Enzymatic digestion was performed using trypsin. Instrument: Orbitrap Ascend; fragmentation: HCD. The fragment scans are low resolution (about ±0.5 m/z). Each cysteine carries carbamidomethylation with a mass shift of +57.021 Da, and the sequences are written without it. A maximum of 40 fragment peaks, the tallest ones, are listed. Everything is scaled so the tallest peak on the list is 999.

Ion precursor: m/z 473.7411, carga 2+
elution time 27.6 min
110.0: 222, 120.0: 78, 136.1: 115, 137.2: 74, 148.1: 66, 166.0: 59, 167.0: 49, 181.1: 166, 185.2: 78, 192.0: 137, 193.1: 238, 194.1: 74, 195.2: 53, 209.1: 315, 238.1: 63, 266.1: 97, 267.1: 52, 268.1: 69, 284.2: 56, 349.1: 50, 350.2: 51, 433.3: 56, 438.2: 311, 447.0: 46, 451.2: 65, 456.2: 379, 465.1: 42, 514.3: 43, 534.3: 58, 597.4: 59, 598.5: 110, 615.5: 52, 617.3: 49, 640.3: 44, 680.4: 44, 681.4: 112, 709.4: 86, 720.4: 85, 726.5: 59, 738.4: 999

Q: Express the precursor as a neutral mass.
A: 945.468 Da, obtained as 2 × (m/z − 1.00728).

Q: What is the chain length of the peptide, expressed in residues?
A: 8 residues.

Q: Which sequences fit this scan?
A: {"AHGFTFTR(+10)": "very strong"}

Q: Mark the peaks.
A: 110.0 -> imm(H), 120.0 -> imm(F), 181.1 -> a2, 185.2 -> y1, 209.1 -> b2, 238.1 -> a3, 266.1 -> b3, 433.3 -> y3, 438.2 -> y7++, 514.3 -> b5, 534.3 -> y4, 681.4 -> y5, 720.4 -> y6-H2O, 738.4 -> y6

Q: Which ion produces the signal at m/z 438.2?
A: m/z 438.2: y7++, the last 7 residues (HGFTFTR), charge 2+.

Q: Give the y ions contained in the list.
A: y1, y3, y4, y5, y6 and y7.

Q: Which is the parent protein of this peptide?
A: Pyruvate dehydrogenase E1 component subunit alpha, somatic form, mitochondrial (PDHA1, P08559), residues 120 to 127.